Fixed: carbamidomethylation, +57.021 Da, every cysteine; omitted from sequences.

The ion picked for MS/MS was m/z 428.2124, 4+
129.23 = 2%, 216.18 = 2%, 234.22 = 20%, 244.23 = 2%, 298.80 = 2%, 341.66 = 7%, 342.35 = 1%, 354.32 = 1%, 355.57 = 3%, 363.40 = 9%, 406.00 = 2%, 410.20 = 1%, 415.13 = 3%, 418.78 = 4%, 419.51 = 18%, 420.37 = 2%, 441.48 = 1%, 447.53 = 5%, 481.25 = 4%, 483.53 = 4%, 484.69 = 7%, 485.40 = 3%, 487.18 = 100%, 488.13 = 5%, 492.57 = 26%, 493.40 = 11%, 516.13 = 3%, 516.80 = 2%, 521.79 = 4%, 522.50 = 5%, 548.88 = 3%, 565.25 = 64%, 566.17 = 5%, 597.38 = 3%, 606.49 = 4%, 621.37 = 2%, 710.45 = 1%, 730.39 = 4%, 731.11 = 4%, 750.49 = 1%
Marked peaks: y2 +SK at 234.22, y6++ at 363.40, y8++ +EE at 492.57, y9++ +I at 548.88, y10++ +D at 606.49, b9++ at 521.79, y2-H2O at 216.18, b4-H2O at 481.25, b12-H2O+++ at 487.18, y7-NH3++ or b7-H2O++ at 419.51
ID: QEIKDIEEGRYDSK
Confidence in the match: 99%
Elemental formula: C72H116N20O28 | Theoretical neutral mass: 1708.8268 Da | Bond coverage: 6 of 13 | Residues the ladder does not order: Q1-K4, R10-D12, S13-K14

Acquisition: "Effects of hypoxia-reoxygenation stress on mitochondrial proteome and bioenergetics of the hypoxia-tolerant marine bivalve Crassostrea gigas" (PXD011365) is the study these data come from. Material from Magallana gigas was analysed. The digest was prepared with trypsin. Fragments were measured at unit resolution, so match them within 0.5 m/z.